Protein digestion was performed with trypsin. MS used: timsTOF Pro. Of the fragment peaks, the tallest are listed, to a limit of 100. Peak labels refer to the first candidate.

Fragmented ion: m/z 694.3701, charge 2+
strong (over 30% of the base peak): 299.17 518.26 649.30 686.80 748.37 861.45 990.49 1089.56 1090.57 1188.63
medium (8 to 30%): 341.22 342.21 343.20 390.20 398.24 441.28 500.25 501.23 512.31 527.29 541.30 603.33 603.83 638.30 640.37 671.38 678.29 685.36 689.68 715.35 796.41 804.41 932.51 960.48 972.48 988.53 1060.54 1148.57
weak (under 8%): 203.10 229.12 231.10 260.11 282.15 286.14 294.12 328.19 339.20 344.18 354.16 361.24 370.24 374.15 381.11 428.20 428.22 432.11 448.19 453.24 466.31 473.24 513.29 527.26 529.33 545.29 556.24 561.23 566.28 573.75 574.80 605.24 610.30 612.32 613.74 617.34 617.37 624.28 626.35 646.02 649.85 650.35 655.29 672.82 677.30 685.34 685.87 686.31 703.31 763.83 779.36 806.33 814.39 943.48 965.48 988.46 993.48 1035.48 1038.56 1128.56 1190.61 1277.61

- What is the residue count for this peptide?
  12 residues long.

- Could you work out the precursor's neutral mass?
  1386.726 Da, obtained as 2 × (m/z − 1.00728).

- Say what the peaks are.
  229.12 (internal VE), 260.11 (internal MQ), 299.17 (b3), 328.19 (internal VVE), 374.15 (internal MQN), 390.20 (y3), 398.24 (b4), 500.25 (y4-H2O), 501.23 (y4-NH3), 518.26 (y4), 527.29 (b5), 545.29 (y9(2+)), 640.37 (b6), 649.30 (y5), 649.85 (y11-H2O(2+)), 650.35 (y11-NH3(2+)), 685.36 (precursor-H2O(2+)), 685.87 (precursor-NH3(2+)), 748.37 (y6), 861.45 (y7), 972.48 (y8-H2O), 990.49 (y8), 1089.56 (y9), 1090.57 (y9 13C), 1188.63 (y10)

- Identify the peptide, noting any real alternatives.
  AQVVELVMQNEK
Certainty: 99%
Also possible: none